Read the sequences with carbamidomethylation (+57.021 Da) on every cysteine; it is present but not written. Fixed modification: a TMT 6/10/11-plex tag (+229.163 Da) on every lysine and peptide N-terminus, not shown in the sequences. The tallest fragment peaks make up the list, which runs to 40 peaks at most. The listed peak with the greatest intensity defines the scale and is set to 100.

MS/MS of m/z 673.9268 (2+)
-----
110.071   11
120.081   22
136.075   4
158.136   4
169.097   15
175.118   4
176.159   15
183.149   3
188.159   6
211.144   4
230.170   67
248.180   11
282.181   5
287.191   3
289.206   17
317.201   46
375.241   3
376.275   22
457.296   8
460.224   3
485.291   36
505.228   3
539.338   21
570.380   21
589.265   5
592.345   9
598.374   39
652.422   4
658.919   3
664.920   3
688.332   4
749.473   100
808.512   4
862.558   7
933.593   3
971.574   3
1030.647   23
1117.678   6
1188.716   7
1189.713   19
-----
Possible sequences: {"SPAIPLYK": 0.99}
PTMs: only the fixed ones
Monoisotopic mass: 1345.8375 Da
Share of listed intensity explained: 77%
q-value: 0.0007
Residues whose order the peaks leave open: none
Peak annotations: y_4 (749.473); cleaved tag (230.170); b_1 (317.201); b_4 (598.374); b_3 (485.291); y_7 (1030.647); y_1 (376.275); y_2 (539.338); a_4 (570.380); a_1 (289.206); PA internal (169.097); a_3 (457.296); y_5 (862.558); PAI internal (282.181); y_3 (652.422); IP internal (211.144); imm. Y (136.075); b_6 (808.512); precursor-H2O++ (664.920); IP-CO internal (183.149); y_4++ (375.241); y_6 (933.593); b_7 (971.574)

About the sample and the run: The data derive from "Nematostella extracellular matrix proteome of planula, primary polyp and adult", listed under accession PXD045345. The sample analysed here came from Nematostella vectensis. The sample: material: decellularized mesoglea (extracellular matrix). Protease: trypsin. For these measurements the instrument was Q Exactive.